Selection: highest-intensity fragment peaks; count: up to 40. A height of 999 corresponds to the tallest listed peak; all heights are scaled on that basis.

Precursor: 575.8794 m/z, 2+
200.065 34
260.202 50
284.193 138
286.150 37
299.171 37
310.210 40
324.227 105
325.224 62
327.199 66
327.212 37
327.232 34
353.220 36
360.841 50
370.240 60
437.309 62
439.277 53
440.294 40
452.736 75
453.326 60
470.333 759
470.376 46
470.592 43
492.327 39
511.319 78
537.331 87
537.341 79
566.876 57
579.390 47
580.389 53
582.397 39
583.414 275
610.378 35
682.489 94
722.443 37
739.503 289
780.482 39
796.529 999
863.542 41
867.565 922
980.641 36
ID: GLLAGGVLPIIK
Assignment confidence: very high, 99%
Modified residues: none
Theoretical neutral mass: 1149.7485 Da
Precursor neutral mass: 1149.744 Da
Residues the ladder does not order: G1-L2, P9-I10, I11-K12
Peak assignments:
- y2, 260.20
- b3, 284.19
- internal LAGG, 299.17
- internal VLP, 310.21
- internal LPI, 324.23
- internal LPII, 437.31
- y4, 470.33
- prec-H2O++, 566.88
- y5, 583.41
- y6, 682.49
- y7, 739.50
- y8, 796.53
- y9, 867.57
- y10, 980.64

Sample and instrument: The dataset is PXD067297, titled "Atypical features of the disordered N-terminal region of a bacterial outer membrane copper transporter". In terms of species, the sample is from Caulobacter vibrioides NA1000. Experimental condition: strain: NA1000; medium: PYE. Protein cleavage by trypsin. Instrument = timsTOF Pro.